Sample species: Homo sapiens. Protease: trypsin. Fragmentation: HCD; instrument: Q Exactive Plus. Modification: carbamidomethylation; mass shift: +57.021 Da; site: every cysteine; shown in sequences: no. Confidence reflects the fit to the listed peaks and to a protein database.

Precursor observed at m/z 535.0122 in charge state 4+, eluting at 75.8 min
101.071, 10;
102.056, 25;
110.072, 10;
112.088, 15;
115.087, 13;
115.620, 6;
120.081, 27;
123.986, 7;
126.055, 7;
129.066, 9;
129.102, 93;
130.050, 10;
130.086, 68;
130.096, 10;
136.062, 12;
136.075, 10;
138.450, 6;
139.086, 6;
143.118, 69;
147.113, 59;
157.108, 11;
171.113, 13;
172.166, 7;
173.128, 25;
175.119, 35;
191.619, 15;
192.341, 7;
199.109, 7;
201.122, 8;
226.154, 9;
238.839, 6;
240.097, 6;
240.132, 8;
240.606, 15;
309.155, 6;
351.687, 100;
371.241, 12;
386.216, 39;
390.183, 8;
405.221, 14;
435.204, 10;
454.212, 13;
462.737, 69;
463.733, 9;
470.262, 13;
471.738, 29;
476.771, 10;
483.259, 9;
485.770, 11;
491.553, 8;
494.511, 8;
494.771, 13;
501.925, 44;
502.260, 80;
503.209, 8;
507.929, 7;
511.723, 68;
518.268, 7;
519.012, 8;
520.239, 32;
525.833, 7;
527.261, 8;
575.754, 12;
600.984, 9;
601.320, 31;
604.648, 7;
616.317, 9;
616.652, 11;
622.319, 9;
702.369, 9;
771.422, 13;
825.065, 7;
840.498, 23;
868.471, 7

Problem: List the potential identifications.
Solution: RRS[+79.9663]LGEQDQM[+15.9949]TLRPPEK (confident, 99%)

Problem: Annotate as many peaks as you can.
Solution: imm(Q) = 101.071, imm(E) = 102.056, imm(R-NH3) = 112.088, y1-H2O = 129.102, y1-NH3 = 130.086, y1 = 147.113, b2++ = 157.108, b3-H3PO4++ = 191.619, b3++ = 240.606, internal-TLR = 371.241, b6++ = 390.183, b7-H3PO4++ = 405.221, b7++ = 454.212, b8-H3PO4++ = 462.737, y4 = 470.262, b8-NH3++ = 503.209, b8++ = 511.723, p-CH4SO++++ = 519.012, b9++ = 575.754, y7 = 840.498

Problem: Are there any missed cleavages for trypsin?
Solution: Cleavage did not occur after R1 and R2; the total is 2.

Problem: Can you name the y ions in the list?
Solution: y1, y4 and y7.

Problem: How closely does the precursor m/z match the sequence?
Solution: That is an error of +2.3 ppm, since the calculated m/z is 535.0110.

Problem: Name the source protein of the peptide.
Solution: Nestin (NES, P48681), residues 766 to 782.